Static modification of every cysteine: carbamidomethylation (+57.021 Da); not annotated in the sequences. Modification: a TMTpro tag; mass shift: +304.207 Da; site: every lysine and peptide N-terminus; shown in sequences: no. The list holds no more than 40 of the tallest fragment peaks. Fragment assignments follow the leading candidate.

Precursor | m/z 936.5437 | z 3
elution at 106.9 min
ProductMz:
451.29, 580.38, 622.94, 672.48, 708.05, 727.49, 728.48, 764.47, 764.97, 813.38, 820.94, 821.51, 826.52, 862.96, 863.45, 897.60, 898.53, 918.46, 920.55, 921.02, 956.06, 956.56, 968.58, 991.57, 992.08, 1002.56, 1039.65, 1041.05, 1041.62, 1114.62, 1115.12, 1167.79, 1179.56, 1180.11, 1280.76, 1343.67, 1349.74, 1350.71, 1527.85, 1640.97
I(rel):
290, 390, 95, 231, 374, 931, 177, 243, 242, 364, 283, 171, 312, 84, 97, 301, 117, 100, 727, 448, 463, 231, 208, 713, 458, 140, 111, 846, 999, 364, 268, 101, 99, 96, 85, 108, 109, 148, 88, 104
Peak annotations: {"451.29": "y1 +K", "580.38": "y2 +E", "727.49": "y3 +F", "826.52": "y4 +V", "897.60": "y5 +A", "968.58": "y6 +A", "1039.65": "y7 +A", "1280.76": "y9 +IQ", "1002.56": "b7", "622.94": "b11^2", "1343.67": "b12 +V", "672.48": "b12^2", "708.05": "b13^2 +A", "1527.85": "b14 +L", "764.47": "b14^2", "1640.97": "b15 +I", "820.94": "b15^2", "920.55": "b17^2 +QA", "956.06": "b18^2 +A", "991.57": "b19^2 +A", "1041.05": "b20^2 +V", "1114.62": "b21^2 +F", "1179.56": "b22^2 +E", "728.48": "y3 13C", "898.53": "y5 13C"}
Proposed peptide: AVEEGIVAGGGVALIQAAAVFEK
ID confidence: confident, 99%
Formula: C115[13C]14H213N27[15N]4O37; Precursor error: +0.1 ppm; Intensity explained: 67%; Bond coverage: 13 of 22; Source protein: Chaperonin GroEL (groEL, A0A291QB28); Protein positions: 404-426; Neutral mass: 2806.609 Da; Peptide ends: one end was not made by the enzyme

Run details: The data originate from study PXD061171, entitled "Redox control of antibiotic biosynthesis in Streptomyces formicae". Organism of origin: Streptomyces formicae. Conditions of this sample: material: whole-cell biomass; medium: SFM agar; time: 5 days growth. The enzyme used for digestion was trypsin. The fragmentation method was CID, and the measurements were made on Orbitrap Eclipse. Fragment masses are of low resolution, good to about 0.5 m/z.